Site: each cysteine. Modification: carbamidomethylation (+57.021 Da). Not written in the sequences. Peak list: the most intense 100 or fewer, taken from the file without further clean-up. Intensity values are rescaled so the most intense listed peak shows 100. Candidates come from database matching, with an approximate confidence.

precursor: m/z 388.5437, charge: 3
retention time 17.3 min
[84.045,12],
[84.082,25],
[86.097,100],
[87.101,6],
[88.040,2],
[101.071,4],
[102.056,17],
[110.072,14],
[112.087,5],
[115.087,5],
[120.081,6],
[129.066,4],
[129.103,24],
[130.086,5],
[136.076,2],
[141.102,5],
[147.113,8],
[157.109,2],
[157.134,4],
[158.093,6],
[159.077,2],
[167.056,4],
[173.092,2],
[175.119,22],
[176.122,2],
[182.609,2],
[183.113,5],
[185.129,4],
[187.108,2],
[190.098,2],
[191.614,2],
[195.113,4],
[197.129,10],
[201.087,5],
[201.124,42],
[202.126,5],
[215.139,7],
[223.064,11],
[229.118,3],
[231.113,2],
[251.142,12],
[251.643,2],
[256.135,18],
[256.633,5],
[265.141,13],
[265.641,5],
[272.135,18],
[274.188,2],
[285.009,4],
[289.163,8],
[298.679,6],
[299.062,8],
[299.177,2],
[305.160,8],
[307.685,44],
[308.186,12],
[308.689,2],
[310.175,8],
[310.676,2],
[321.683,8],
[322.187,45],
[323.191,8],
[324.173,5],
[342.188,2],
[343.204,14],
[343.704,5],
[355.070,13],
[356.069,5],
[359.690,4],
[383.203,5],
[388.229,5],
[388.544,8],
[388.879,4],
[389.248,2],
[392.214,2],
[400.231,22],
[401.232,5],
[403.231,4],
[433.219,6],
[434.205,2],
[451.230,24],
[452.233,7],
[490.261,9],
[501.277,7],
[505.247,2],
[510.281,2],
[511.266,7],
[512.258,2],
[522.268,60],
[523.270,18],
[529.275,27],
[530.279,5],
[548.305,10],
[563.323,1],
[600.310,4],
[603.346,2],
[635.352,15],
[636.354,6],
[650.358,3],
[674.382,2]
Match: RDKEIAEFR (prob. 99%)
Calculated mass: 1162.6095 Da
Precursor error: -0.2 ppm
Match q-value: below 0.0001
Protein match: NAD(P) transhydrogenase subunit alpha (Pden_4048, A1B9C0)
Protein positions: 401-409
Residues the ladder does not order: R1-D2
Fragment matches:
| m/z | ion |
|---|---|
| 84.05 | imm. E-H2O |
| 84.08 | imm. K-NH3 |
| 86.10 | imm. L/I |
| 87.10 | imm. L/I M+1 |
| 88.04 | imm. D |
| 102.06 | imm. E |
| 112.09 | imm. R-NH3 |
| 120.08 | imm. F |
| 157.11 | y1-H2O |
| 157.13 | internal-IA-CO |
| 158.09 | y1-NH3 |
| 173.09 | internal-AE-CO |
| 175.12 | y1 |
| 176.12 | y1 M+1 |
| 185.13 | internal-IA |
| 191.61 | b3-H2O++ |
| 201.09 | internal-AE |
| 256.14 | b4-H2O++ |
| 265.14 | b4++ |
| 265.64 | b4++ M+1 |
| 272.14 | b2 |
| 305.16 | y2-NH3 |
| 321.68 | b5++ |
| 322.19 | y2 |
| 323.19 | y2 M+1 |
| 383.20 | b3-NH3 |
| 388.54 | precursor+++ |
| 388.88 | precursor+++ M+1 |
| 400.23 | b3 |
| 401.23 | b3 M+1 |
| 433.22 | y3-H2O |
| 434.21 | y3-NH3 |
| 451.23 | y3 |
| 452.23 | y3 M+1 |
| 501.28 | a4 |
| 511.27 | b4-H2O |
| 522.27 | y4 |
| 523.27 | y4 M+1 |
| 529.28 | b4 |
| 530.28 | b4 M+1 |
| 635.35 | y5 |
| 636.35 | y5 M+1 |
Apparently also in the isolation window: DLANRPAHALSAGQK, charge 4, m/z 387.96; its peaks: y1 147.11, b2 229.12, y4 403.23, y5 490.26, y6 603.35, y7 674.38

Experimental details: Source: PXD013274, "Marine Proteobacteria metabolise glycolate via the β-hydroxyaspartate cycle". The sample analysed here came from Paracoccus denitrificans PD1222. The digesting enzyme was trypsin. Recorded on Q Exactive.